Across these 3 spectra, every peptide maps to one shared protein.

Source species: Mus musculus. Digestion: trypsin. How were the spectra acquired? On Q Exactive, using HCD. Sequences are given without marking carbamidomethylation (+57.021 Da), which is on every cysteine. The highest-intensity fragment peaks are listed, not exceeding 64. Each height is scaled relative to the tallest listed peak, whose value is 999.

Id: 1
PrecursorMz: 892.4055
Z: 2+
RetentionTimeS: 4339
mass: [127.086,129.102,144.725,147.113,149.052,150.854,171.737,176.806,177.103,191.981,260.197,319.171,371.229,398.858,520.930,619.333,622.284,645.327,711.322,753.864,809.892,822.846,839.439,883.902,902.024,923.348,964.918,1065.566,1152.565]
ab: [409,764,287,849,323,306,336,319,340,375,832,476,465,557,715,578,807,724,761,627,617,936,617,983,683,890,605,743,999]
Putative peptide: YDTDHSGFIETEELK (prob. 99%)
Peak annotations: 147.113 [y1]; 260.197 [y2]; 619.333 [y5]; 1065.566 [y9]; 1152.565 [y10]; 645.327 [y11^2]; 923.348 [b8]; 129.102 [y1-H2O]; 371.229 [y3-H2O]; 883.902 [prec-NH3^2]

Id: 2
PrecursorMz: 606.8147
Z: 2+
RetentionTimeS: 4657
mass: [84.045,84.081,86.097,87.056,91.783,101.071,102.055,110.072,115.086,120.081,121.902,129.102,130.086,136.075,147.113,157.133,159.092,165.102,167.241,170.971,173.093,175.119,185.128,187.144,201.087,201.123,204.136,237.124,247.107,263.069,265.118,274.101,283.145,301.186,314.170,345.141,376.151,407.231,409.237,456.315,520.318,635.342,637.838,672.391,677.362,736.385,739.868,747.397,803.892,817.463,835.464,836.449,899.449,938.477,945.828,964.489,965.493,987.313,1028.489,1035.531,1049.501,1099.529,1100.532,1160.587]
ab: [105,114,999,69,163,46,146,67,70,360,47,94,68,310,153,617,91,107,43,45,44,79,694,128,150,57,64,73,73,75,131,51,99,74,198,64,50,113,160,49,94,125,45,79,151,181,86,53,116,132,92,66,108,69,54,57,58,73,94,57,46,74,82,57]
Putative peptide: LAEYTDLM(ox)LK (prob. 99%)
Peak annotations: 147.113 [y1]; 407.231 [y3]; 520.318 [y4]; 635.342 [y5]; 736.385 [y6]; 899.449 [y7]; 1028.489 [y8]; 1099.529 [y9]; 185.128 [b2]; 314.170 [b3]; 129.102 [y1-H2O]; 130.086 [y1-NH3]; 456.315 [y4-CH4SO]; 672.391 [y6-CH4SO]; 1035.531 [y9-CH4SO]; 157.133 [a2]; 173.093 [int(AE-CO)]; 201.087 [int(AE)]; 237.124 [int(YT-CO)]; 247.107 [int(YT-H2O)]; 265.118 [int(YT)]; 376.151 [int(DLM(ox))]; 84.045 [imm E-H2O]; 84.081 [imm K-NH3]; 86.097 [imm L/I]; 102.055 [imm E]; 136.075 [imm Y]; 1100.532 [y9 isotope]

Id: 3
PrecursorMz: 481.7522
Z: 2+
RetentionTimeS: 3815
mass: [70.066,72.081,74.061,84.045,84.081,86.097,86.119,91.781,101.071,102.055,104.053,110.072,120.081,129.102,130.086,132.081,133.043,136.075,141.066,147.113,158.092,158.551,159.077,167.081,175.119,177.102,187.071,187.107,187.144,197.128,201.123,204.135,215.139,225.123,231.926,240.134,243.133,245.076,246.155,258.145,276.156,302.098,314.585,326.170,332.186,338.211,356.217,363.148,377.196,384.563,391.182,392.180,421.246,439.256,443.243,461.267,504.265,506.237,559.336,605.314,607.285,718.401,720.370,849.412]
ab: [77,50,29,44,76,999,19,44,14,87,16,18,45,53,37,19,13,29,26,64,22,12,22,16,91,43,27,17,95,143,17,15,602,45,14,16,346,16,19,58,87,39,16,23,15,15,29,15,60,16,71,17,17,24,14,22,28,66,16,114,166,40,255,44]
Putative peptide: LELTEMAR (prob. 99%)
Peak annotations: 175.119 [y1]; 246.155 [y2]; 377.196 [y3]; 506.237 [y4]; 607.285 [y5]; 720.370 [y6]; 849.412 [y7]; 243.133 [b2]; 356.217 [b3]; 158.092 [y1-NH3]; 225.123 [b2-H2O]; 439.256 [b4-H2O]; 215.139 [a2]; 74.061 [imm T]; 84.045 [imm E-H2O]; 86.097 [imm L/I]; 102.055 [imm E]; 104.053 [imm M]
Looks chimeric with: ELLTLDEK, 2+, precursor 480.77. Ions: 147.113 [y1]; 276.156 [y2]; 391.182 [y3]; 504.265 [y4]; 605.314 [y5]; 718.401 [y6]

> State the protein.
Calbindin (Calb1, P12658).

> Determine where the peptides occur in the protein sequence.
YDTDHSGFIETEELK (110-124), LAEYTDLMLK (143-152), LELTEMAR (162-169).

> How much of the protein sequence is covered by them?
covered=33; length=261 residues; coverage=13%